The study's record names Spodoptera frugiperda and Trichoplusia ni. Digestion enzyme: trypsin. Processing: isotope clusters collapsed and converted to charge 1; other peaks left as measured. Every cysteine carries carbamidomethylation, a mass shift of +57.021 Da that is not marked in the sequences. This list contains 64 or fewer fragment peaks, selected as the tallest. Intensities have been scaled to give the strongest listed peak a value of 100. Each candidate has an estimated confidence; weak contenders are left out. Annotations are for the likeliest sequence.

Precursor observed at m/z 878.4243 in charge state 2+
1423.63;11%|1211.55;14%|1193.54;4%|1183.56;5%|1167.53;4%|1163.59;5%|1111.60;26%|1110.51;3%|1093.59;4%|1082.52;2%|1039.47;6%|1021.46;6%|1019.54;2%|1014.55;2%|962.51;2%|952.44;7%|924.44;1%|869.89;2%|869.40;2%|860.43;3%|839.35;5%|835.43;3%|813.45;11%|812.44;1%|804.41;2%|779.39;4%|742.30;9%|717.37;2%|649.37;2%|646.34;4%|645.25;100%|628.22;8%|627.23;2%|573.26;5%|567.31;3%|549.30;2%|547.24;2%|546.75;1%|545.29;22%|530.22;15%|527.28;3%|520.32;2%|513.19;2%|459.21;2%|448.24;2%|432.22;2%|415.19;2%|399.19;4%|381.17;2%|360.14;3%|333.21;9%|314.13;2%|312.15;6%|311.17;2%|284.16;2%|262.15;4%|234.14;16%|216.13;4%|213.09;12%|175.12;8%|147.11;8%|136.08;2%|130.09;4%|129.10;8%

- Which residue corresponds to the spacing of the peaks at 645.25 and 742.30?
  Spacing 97.05 -> proline (P), residue mass 97.05.

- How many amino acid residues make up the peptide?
  16 residues in total.

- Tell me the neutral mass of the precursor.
  1754.834 Da, found by subtracting 1.00728 from the m/z and multiplying the difference by 2.

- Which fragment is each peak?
  y1 +K at 147.11, y2 +S at 234.14, y3 +V at 333.21, y4 +D at 448.24, y5 +P at 545.29, y6 +T at 646.34, y7 +A at 717.37, y8 +S at 804.41, y10 +PL at 1014.55, y11 +P at 1111.60, b3 +REE at 415.19, b4 +D at 530.22, b5 +D at 645.25, b6 +P at 742.30, b7 +P at 839.35, b8 +L at 952.44, b9 +S at 1039.47, b10 +A at 1110.51, b11 +T at 1211.55, b13 +PD at 1423.63, y1-H2O at 129.10, y1-NH3 at 130.09, y2-H2O at 216.13, y5-H2O at 527.28, y11-H2O at 1093.59, b4-NH3 at 513.19, b5-H2O at 627.23, b5-NH3 at 628.22, b9-H2O at 1021.46, b10-H2O^2+ at 546.75, b11-H2O at 1193.54, a8 at 924.44, a10 at 1082.52, a11 at 1183.56, internal-DP at 213.09, internal-PDV at 312.15, internal-TPD at 314.13, internal-PDVS at 399.19, internal-PPLSAT at 567.31

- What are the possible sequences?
  REEDDPPLSATPDVSK
Assignment confidence: 0.99

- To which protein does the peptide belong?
  LOW QUALITY PROTEIN: enhancer of mRNA-decapping protein 4 (LOC118273582, A0A9R0ENE5, Spodoptera frugiperda), residues 560 to 575.

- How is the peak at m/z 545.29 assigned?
  The annotation at m/z 545.29 is y5, which stands for the last 5 residues (PDVSK), charge 1+.